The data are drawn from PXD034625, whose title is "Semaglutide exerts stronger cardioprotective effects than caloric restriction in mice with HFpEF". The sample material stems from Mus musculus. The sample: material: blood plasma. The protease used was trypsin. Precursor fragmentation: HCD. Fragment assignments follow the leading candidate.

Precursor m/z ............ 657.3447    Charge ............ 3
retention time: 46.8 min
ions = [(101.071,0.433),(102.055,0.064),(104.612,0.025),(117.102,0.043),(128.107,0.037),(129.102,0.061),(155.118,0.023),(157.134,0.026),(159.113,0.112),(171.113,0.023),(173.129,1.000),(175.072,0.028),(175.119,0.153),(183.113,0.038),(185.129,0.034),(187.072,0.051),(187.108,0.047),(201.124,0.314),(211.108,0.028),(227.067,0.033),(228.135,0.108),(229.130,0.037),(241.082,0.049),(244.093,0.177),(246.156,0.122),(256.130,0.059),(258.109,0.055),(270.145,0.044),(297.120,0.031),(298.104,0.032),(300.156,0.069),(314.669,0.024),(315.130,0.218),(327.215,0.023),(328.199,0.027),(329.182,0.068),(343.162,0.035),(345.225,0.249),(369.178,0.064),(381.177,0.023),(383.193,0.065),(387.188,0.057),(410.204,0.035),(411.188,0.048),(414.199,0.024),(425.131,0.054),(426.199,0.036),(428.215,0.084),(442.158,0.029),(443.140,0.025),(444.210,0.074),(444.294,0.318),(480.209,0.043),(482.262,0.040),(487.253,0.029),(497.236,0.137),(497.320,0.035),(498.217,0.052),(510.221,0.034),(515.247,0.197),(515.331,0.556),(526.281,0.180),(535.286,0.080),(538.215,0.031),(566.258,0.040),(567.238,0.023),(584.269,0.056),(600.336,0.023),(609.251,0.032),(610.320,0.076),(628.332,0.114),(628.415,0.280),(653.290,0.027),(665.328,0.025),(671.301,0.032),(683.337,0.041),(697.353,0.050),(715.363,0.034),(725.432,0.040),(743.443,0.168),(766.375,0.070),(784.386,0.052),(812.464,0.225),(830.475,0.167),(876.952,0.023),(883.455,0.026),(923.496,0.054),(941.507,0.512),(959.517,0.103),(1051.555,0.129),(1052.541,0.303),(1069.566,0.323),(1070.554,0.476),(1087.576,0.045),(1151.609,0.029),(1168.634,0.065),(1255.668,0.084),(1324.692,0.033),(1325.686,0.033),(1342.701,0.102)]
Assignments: none
Peptide: no peptide assigned